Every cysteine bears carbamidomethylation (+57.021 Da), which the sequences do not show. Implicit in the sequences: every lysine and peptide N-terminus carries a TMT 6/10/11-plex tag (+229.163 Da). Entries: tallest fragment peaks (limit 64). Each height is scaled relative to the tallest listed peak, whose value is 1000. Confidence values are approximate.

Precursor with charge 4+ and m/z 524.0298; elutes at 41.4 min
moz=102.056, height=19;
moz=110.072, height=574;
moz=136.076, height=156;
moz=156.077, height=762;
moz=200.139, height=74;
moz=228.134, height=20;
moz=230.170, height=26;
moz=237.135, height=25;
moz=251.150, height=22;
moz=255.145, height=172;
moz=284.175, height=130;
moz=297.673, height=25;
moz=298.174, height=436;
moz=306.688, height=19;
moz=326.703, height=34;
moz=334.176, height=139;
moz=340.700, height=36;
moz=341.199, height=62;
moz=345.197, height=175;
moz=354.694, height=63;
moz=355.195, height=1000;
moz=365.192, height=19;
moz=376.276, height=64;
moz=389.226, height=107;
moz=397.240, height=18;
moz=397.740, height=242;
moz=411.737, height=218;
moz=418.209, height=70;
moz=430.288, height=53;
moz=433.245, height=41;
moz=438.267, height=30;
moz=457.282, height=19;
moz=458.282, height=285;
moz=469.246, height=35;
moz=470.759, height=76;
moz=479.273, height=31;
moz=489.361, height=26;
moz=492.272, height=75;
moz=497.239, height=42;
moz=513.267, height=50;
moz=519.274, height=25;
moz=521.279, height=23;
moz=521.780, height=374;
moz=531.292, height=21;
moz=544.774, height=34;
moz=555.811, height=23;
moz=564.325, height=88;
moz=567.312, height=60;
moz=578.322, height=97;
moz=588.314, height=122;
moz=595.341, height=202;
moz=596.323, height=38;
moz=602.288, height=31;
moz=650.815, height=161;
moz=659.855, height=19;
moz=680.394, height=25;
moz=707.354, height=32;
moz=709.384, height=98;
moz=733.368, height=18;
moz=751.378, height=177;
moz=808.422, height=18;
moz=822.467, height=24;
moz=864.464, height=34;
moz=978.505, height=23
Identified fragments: y1 376.276 | y8++ 602.288 | y9++ 650.815 | y10++ 707.354 | b2 438.267 | b3 567.312 | b4 680.394 | b4++ 340.700 | b5++ 397.240 | y2-NH3 430.288 | imm E 102.056 | imm H 110.072 | tag ion 230.170
Top hit: AHEILPDLVCCSAK with a sodium ion in place of a proton (+21.982 Da); the site is not settled
Assignment confidence: low
Other candidates: none

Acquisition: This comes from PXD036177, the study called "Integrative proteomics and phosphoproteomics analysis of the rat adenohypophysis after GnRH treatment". Material from Rattus norvegicus was analysed. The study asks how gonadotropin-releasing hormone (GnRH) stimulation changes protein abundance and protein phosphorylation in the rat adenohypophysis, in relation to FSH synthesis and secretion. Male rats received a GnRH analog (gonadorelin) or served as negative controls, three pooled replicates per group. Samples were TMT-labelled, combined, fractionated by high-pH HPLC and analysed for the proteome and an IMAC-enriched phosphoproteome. The proteins were cleaved with trypsin. Instrument used: Q Exactive HF. Fragmentation used: HCD.